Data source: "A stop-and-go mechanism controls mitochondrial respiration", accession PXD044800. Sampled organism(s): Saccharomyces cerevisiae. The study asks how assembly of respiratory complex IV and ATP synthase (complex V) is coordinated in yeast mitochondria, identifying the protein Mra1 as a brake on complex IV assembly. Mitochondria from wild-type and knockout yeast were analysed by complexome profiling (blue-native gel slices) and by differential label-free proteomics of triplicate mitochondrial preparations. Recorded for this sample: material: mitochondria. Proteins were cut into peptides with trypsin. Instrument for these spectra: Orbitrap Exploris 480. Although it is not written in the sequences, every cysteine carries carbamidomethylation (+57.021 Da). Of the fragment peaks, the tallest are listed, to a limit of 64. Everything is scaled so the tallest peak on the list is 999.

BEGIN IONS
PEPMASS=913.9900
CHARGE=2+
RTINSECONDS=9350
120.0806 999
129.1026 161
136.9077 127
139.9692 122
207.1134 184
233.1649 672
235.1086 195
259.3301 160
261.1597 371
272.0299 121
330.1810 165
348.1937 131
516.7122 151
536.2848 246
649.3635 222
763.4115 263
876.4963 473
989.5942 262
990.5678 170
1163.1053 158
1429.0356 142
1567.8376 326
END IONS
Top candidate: FLSFDDLLLNLNQFK (prob. 99%)
Molecular formula: C87H131N19O24
Theoretical neutral mass: 1825.9614 Da
Explained intensity: 75%
Backbone bonds with an ion: 7 of 14
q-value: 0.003
Source protein: Mitochondrial aspartate-glutamate transporter AGC1 (AGC1, Q12482)
Species: Saccharomyces cerevisiae
Precursor neutral mass: 1825.965 Da
Residues the ladder does not order: F1-L2, F4-L7, N12-K15
Peak labels: y4 (536.2848), y5 (649.3635), y6 (763.4115), y7 (876.4963), y8 (989.5942), b2 (261.1597), b3 (348.1937), y1-H2O (129.1026), b3-H2O (330.1810), a2 (233.1649), internal SF-CO (207.1134), internal SF (235.1086), imm(F) (120.0806)